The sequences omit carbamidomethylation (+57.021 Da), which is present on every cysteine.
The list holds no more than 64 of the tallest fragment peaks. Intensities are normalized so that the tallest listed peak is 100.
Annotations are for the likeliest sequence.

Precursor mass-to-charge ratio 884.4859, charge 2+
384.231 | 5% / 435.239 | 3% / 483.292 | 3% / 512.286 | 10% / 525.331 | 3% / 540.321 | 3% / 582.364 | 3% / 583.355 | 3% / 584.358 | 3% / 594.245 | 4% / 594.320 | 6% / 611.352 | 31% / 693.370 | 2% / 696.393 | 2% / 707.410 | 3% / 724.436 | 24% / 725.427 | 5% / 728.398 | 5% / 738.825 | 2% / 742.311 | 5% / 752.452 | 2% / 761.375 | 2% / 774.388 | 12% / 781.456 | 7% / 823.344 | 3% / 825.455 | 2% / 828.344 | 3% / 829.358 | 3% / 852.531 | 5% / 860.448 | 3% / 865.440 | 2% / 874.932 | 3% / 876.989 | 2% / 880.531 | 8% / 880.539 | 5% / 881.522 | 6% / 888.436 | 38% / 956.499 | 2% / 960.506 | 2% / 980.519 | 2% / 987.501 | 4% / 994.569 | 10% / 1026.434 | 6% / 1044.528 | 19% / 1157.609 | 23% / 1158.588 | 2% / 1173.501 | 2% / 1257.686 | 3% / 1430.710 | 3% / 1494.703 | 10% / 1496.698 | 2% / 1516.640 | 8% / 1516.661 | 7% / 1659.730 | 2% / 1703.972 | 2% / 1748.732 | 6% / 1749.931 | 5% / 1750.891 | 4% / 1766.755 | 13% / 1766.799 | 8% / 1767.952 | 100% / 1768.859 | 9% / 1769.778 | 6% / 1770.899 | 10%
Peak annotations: 435.239: y3 +IM(+15.99)R, 774.388: y6 +PNQ, 888.436: y7 +N, 987.501: y8 +V, 1044.528: y9 +G, 1157.609: y10 +I, 728.398: y13++ +AQV, 384.231: b5, 512.286: b6 +Q, 611.352: b7 +V, 724.436: b8 +I, 781.456: b9 +G, 880.531: b10 +V, 994.569: b11 +N, 696.393: y13-CH4SO++, 594.320: b7-NH3, 707.410: b8-NH3, 583.355: a7, 852.531: a10, 1767.952: precursor
Matches: {"AGAIAQVIGVNPNQIM(+15.99)R": "99%"}
Chemical formula: C75H130N24O23S | Error: +6.3 ppm | Bond coverage: 9 of 16 | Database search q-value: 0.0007 | Neutral mass: 1766.957 Da | Termini: one end was not made by the enzyme | Order not fixed by the main ion series: A1-I4, P12-Q14, I15-R17

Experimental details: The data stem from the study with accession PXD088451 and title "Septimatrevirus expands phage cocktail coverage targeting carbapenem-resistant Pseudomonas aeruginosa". The proteins were cleaved with trypsin. Measured on timsTOF HT.